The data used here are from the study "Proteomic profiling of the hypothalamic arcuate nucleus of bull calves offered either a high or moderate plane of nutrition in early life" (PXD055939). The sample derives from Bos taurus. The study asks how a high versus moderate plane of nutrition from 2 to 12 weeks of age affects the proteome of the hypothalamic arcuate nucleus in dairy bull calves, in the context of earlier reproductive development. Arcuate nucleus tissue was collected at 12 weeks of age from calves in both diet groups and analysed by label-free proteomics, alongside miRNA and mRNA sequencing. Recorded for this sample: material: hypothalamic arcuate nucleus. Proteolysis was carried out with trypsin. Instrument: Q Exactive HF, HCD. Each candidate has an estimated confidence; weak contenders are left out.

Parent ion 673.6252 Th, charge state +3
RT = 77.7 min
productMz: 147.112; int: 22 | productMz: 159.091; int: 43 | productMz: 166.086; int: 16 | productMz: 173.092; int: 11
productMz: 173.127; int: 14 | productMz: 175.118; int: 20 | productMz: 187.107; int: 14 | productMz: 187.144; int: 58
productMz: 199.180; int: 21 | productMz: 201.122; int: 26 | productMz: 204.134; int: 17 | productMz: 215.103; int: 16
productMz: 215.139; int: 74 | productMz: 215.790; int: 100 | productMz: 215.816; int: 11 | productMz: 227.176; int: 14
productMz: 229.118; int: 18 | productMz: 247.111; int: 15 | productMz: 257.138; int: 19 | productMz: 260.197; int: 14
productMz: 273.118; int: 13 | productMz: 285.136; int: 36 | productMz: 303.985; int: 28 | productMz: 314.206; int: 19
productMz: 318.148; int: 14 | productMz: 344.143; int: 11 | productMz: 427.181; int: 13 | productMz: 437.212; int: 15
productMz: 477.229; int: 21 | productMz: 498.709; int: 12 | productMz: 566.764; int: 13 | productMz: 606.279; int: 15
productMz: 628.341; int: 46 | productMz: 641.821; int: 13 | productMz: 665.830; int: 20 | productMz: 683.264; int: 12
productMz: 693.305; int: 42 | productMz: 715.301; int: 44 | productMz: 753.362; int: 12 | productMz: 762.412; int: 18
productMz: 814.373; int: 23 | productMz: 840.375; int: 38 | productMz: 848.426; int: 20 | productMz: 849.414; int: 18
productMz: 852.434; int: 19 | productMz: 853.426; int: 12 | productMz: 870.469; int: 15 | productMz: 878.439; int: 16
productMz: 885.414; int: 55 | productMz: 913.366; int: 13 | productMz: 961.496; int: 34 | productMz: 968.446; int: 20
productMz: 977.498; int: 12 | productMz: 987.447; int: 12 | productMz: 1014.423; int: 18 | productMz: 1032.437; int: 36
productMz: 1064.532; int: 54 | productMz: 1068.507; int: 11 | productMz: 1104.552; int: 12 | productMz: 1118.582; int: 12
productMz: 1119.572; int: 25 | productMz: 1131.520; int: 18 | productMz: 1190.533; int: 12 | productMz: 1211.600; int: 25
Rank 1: IHDDDSFTTFFSETGN[Deamidated]GK - strong
Mods: deamidation on N16 | Theoretical neutral mass: 2017.8541 Da | Precursor mass error: -0.2 ppm | Intensity explained: 18% | Cleavages seen: 8 of 17 | Protein match: Tubulin alpha-8 chain (TUBA8, Q2HJB8) | Measured neutral mass: 2017.854 Da | Order taken from the database: I1-S6, F7-T9, T14-N16
Matched peaks:
- 147.112: y1
- 187.107: y2-NH3
- 204.134: y2
- 477.229: y5
- 606.279: y6
- 683.264: b6
- 693.305: y7
- 840.375: y8
- 913.366: b8-H2O
- 987.447: y9
- 1014.423: b9-H2O
- 1032.437: b9